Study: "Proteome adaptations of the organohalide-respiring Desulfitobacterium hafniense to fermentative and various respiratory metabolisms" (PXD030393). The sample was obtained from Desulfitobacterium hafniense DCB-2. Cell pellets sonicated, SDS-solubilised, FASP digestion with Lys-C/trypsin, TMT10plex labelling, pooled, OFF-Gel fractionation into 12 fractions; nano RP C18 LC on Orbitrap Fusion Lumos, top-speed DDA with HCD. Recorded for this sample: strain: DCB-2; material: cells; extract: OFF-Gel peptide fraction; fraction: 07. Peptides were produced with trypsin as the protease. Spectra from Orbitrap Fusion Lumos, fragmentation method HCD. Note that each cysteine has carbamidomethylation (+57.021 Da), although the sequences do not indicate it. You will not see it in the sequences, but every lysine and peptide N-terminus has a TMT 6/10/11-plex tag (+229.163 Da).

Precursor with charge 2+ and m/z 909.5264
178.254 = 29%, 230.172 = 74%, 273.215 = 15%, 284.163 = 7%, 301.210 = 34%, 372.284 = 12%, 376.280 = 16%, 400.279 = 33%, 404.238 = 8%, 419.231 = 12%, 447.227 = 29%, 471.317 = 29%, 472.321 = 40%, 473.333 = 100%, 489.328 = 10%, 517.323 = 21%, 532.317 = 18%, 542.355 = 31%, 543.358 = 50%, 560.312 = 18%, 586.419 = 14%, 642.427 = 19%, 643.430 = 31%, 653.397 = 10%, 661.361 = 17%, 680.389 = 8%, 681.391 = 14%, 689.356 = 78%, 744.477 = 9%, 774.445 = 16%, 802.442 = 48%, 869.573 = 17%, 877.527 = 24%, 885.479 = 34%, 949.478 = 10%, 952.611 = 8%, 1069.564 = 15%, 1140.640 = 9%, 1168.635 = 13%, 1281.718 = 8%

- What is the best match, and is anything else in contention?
  GCIELM(ox)PSVLPK (99%)

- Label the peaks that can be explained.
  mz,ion
230.172,whole tag
284.163,PSV internal
376.280,y1
419.231,a2
447.227,b2
473.333,y2
532.317,a3
560.312,b3
586.419,y3
661.361,a4
689.356,b4
774.445,a5
802.442,b5
869.573,y6
877.527,precursor-CH4SO 2+
885.479,b6-CH4SO
949.478,b6
952.611,y7-CH4SO
1069.564,b8-CH4SO
1168.635,b9-CH4SO
1281.718,b10-CH4SO

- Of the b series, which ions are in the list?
  b2, b3, b4, b5 and b6.